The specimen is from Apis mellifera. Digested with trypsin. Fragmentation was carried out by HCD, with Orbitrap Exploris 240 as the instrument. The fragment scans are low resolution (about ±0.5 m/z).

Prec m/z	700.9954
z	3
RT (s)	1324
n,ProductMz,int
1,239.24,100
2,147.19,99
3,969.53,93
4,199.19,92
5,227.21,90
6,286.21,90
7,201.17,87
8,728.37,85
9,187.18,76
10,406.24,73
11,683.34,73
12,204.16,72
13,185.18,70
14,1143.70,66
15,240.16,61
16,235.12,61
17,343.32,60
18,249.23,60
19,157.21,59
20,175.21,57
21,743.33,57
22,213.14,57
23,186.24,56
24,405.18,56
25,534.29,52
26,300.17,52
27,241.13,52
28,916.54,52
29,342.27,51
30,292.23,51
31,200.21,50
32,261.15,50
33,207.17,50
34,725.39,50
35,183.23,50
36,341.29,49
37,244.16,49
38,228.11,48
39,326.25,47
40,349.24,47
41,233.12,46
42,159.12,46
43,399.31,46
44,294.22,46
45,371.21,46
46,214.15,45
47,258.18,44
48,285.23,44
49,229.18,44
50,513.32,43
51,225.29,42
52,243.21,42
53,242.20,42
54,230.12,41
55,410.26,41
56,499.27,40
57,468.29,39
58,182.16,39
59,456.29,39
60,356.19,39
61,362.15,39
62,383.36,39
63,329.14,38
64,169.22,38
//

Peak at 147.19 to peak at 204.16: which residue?
gap=56.97; residue=glycine (G); residue mass=57.02

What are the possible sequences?
1. GGLHSFGSPEYGALGHNTDGK: 0.99

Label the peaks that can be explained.
147.19: y1+
204.16: y2+
534.29: y5+
728.37: y7+
969.53: y10+
183.23: b4++
300.17: b6++
743.33: b8+

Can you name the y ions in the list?
y1, y2, y5, y7 and y10.

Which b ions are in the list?
b4, b6 and b8.

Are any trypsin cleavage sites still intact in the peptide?
No site was missed.

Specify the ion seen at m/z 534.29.
Peak m/z 534.29 -> y5+: the last 5 residues (NTDGK), charge 1+.